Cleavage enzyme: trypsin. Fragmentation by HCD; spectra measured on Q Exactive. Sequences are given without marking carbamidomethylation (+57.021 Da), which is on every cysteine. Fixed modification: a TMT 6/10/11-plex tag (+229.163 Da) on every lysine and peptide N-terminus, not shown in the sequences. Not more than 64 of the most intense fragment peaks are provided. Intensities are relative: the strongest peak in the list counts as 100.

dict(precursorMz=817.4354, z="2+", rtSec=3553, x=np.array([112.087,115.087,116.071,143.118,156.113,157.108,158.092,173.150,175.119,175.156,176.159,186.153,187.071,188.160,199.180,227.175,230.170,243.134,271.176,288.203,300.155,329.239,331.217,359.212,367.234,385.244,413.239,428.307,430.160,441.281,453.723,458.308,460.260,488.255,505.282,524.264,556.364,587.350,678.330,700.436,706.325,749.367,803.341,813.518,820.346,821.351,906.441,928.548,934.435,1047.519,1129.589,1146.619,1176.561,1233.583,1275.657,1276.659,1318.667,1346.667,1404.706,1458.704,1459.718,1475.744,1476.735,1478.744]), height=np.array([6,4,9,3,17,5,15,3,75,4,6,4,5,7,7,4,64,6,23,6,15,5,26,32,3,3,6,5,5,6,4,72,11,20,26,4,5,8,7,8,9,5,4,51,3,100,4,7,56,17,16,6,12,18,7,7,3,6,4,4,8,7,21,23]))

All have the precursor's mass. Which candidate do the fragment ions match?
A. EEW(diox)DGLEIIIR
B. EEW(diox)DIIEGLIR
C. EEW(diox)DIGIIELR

B, sequence EEW(diox)DIIEGLIR. b and y ions matched in the spectrum: 12 for A, 18 for B and 13 for C.

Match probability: 90%
Labelled peaks: 112.087 -> immonium R-NH3 | 157.108 -> y1-H2O | 158.092 -> y1-NH3 | 175.119 -> y1 | 187.071 -> int. EG | 199.180 -> int. II-CO | 227.175 -> int. II | 230.170 -> cleaved tag | 243.134 -> int. IE | 271.176 -> y2-NH3 | 288.203 -> y2 | 300.155 -> int. IEG | 331.217 -> a1 | 359.212 -> b1 | 413.239 -> int. IIEG | 441.281 -> y4-NH3 | 458.308 -> y4 | 460.260 -> a2 | 488.255 -> b2 | 587.350 -> y5 | 678.330 -> a3 | 700.436 -> y6 | 706.325 -> b3 | 803.341 -> b4-H2O | 813.518 -> y7 | 821.351 -> b4 | 906.441 -> a5 | 928.548 -> y8 | 934.435 -> b5 | 1047.519 -> b6 | 1129.589 -> y9-NH3 | 1146.619 -> y9 | 1176.561 -> b7 | 1233.583 -> b8 | 1275.657 -> y10 | 1276.659 -> y10 13C | 1318.667 -> a9 | 1346.667 -> b9